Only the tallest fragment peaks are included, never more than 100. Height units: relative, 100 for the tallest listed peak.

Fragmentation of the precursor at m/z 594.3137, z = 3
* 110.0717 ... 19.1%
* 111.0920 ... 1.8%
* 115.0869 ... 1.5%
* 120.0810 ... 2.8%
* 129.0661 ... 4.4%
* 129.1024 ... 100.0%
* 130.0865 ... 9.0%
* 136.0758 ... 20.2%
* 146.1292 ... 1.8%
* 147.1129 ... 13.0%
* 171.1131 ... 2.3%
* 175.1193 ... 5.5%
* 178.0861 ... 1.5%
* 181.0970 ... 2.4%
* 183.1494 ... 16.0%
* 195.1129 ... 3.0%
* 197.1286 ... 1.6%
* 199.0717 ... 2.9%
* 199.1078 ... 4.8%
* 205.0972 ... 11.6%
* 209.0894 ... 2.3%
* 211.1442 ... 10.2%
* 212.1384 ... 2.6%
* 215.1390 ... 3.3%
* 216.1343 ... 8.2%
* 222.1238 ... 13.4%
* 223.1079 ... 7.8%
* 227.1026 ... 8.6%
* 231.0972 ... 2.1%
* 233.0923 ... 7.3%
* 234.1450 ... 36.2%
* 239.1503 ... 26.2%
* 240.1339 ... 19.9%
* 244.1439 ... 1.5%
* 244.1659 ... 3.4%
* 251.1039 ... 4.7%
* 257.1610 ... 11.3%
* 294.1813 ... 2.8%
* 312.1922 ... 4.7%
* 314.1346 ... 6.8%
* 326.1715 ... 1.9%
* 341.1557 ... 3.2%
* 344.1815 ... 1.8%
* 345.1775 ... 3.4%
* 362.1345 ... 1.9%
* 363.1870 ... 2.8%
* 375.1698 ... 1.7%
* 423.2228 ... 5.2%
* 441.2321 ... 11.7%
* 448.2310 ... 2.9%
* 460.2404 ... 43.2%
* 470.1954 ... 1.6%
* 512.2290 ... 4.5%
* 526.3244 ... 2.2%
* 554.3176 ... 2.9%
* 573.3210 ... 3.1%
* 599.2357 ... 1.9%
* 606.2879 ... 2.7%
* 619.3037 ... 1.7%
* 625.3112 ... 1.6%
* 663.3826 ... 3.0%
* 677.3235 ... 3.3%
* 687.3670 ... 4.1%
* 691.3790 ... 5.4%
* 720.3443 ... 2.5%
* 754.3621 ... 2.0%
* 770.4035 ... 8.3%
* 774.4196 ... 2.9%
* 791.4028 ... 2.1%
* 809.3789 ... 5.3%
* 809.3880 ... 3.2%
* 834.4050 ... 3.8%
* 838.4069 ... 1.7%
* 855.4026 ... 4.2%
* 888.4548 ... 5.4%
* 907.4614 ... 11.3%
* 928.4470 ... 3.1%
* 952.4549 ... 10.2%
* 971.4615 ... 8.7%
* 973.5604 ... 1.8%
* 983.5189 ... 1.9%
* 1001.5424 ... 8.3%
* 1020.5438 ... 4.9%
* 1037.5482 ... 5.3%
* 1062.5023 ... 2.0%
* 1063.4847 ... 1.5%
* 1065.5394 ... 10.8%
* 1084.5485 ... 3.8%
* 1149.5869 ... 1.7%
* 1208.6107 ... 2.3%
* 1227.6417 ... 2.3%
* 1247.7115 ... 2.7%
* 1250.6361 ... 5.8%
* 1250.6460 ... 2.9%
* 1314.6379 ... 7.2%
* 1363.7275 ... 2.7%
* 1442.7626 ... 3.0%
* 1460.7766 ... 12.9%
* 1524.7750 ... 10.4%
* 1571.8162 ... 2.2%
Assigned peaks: y(1) = 147.11, y(2) = 234.15, y(3) = 363.19, y(4) = 460.24, y(5) = 573.32, y(6) = 687.37, y(7) = 834.41, y(8) = 971.46, y(9) = 1084.55, y(11) = 1314.64, y(13) = 1524.78, b(2) = 257.16, b(10) = 1208.61, y(1)-H2O = 129.10, y(1)-NH3 = 130.09, y(2)-H2O = 216.13, y(3)-H2O = 345.18, y(7)-CH4SO = 770.40, y(8)-CH4SO = 907.46, y(9)-CH4SO = 1020.54, y(10)-CH4SO = 1149.59, y(11)-CH4SO = 1250.64, y(12)-CH4SO = 1363.73, y(13)-CH4SO = 1460.78, b(2)-H2O = 239.15, b(2)-NH3 = 240.13, b(2)-H2O++ = 120.08, internal PLT-H2O = 294.18, internal PLT = 312.19, internal PES = 314.13, internal LTE-H2O = 326.17, internal LTE = 344.18, internal M[Oxidation]NI = 375.17, internal PLTE = 441.23, internal LHM[Oxidation]N = 512.23, internal PLTEL = 554.32, internal PLTELH = 691.38, H immonium = 110.07
Ranked matches:
1) KQPLTELHM[Oxidation]NIPESK [firm]
Mass error: +0.2 ppm
Bonds covered: 11 of 14
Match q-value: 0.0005
Neutral mass: 1779.919 Da
Order not fixed by the main ion series: K1-Q2, P3-L4, T5-E6

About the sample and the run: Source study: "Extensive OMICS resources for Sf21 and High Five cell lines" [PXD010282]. Organisms in this study: Spodoptera frugiperda and Trichoplusia ni. Conditions of this sample: strain: Sf21; material: cells; extract: tryptic peptides, high pH reversed-phase prefractionated; method: MaxQuant Andromeda peak list, HCD FTMS. Digest: trypsin. Fragments with a clear isotope pattern were recalculated as singly charged ions.